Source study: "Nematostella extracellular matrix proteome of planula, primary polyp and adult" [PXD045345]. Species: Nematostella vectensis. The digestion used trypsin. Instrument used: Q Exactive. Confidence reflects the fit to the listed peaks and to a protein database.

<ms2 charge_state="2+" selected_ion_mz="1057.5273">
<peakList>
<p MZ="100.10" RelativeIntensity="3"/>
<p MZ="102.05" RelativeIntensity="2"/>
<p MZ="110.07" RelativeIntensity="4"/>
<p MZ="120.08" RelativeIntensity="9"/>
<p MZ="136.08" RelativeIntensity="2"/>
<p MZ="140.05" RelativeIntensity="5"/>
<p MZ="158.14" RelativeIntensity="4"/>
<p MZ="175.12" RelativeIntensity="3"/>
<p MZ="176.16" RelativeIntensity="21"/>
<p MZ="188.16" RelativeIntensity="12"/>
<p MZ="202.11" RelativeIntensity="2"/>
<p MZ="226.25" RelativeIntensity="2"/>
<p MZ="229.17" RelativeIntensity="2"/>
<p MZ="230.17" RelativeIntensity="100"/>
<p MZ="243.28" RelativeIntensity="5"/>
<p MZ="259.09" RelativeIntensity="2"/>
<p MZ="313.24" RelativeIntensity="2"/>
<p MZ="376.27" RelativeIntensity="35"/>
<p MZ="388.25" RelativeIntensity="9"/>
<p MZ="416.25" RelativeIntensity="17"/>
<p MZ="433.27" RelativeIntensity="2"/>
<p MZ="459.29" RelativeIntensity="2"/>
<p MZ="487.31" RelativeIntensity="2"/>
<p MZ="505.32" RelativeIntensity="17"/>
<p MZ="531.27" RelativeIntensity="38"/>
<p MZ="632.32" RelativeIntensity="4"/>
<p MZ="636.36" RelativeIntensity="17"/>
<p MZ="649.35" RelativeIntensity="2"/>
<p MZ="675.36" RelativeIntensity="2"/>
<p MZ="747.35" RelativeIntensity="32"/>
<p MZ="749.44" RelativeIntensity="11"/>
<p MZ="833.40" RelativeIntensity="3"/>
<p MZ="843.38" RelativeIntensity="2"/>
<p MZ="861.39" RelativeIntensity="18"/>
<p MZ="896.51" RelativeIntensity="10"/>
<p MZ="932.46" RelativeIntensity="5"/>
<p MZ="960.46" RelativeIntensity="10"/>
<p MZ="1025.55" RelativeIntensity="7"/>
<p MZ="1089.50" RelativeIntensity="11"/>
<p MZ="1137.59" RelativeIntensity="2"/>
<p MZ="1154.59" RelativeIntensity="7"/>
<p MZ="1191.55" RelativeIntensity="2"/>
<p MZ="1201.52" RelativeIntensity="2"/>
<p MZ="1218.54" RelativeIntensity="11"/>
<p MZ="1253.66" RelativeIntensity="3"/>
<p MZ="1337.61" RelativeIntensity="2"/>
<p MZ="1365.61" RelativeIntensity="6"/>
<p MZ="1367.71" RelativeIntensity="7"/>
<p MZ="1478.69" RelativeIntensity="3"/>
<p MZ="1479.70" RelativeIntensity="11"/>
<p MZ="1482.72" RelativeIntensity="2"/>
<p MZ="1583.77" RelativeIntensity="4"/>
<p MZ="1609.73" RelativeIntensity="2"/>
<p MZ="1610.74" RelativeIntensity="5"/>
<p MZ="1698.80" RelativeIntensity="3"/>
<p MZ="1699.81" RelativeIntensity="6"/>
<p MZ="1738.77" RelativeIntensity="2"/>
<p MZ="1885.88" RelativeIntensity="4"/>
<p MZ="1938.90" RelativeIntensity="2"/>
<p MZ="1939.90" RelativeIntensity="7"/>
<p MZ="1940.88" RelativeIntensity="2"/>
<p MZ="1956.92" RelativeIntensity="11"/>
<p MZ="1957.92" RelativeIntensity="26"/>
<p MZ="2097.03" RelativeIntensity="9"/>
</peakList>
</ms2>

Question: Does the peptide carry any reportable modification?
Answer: Yes, the peptide bears a TMT 6/10/11-plex tag on the N-terminus and a TMT 6/10/11-plex tag on K13.

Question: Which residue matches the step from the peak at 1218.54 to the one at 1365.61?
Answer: A gap of 147.07 fits phenylalanine (F), residue mass 147.07.

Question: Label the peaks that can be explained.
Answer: 102.05 (imm E) | 120.08 (imm F) | 230.17 (tag ion) | 259.09 (internal-EE) | 376.27 (y1+) | 388.25 (a1+) | 416.25 (b1+) | 487.31 (y2-H2O+) | 505.32 (y2+) | 531.27 (b2+) | 632.32 (b3+) | 636.36 (y3+) | 747.35 (b4+) | 749.44 (y4+) | 833.40 (a5+) | 843.38 (b5-H2O+) | 861.39 (b5+) | 896.51 (y5+) | 932.46 (a6+) | 960.46 (b6+) | 1025.55 (y6+) | 1089.50 (b7+) | 1154.59 (y7+) | 1201.52 (b8-NH3+) | 1218.54 (b8+) | 1253.66 (y8+) | 1337.61 (a9+) | 1365.61 (b9+) | 1367.71 (y9+) | 1478.69 (b10+) | 1482.72 (y10+) | 1583.77 (y11+) | 1609.73 (b11+) | 1698.80 (y12+) | 1738.77 (b12+)

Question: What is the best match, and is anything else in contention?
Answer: (tmt)-WDTDNVEEFLMEK(tmt), high

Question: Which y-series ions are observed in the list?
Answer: y1, y2, y3, y4, y5, y6, y7, y8, y9, y10, y11 and y12.

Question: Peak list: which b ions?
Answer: b1, b2, b3, b4, b5, b6, b7, b8, b9, b10, b11 and b12.